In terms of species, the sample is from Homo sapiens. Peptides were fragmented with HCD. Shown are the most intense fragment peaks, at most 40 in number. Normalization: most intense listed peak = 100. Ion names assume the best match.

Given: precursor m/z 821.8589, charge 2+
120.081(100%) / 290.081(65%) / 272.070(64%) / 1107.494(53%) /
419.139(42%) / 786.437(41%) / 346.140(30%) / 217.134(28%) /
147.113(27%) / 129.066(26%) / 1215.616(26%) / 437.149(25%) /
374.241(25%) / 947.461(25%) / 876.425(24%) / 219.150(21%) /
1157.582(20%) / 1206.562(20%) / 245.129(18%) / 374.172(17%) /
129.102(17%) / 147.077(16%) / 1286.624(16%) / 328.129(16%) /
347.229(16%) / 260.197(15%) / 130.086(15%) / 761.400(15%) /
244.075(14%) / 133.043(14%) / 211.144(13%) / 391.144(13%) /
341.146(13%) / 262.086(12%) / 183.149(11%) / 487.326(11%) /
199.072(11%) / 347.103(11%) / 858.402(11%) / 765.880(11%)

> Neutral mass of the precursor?
By the relation M = (m/z − 1.00728) × 2, M is 1641.703 Da.

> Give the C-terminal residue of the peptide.
Lysine, written K.

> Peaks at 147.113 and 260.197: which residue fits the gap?
The residue matching the gap of 113.084 is leucine or isoleucine (L/I), residue mass 113.084.

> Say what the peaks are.
147.11 y1+ +K, 260.20 y2+ +L, 374.24 y3+ +N, 487.33 y4+ +L, 761.40 y6+ +C[Carbamidomethyl]N, 876.43 y7+ +D, 947.46 y8+ +A, 1107.49 y9+ +C[Carbamidomethyl], 1206.56 y10+ +V, 290.08 b2+ +EC[Carbamidomethyl], 437.15 b3+ +F, 129.10 y1-H2O+, 130.09 y1-NH3+, 272.07 b2-H2O+, 419.14 b3-H2O+, 262.09 a2+, 347.10 internal-C[Carbamidomethyl]AD, 120.08 imm(F), 133.04 imm(C(cam))

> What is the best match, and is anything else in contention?
EC[Carbamidomethyl]FVC[Carbamidomethyl]ADC[Carbamidomethyl]NLNLK
ID confidence: 0.99
Lower-ranked matches: none found

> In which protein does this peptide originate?
PDZ and LIM domain protein 3 (PDLIM3, Q53GG5), residues 316 to 328.

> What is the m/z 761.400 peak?
Ion y6+ is the peak at m/z 761.400: the last 6 residues (CNLNLK), charge 1+.

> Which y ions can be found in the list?
y1, y2, y3, y4, y6, y7, y8, y9 and y10.

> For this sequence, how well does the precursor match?
Theoretical m/z 821.8547; mass error +5.1 ppm.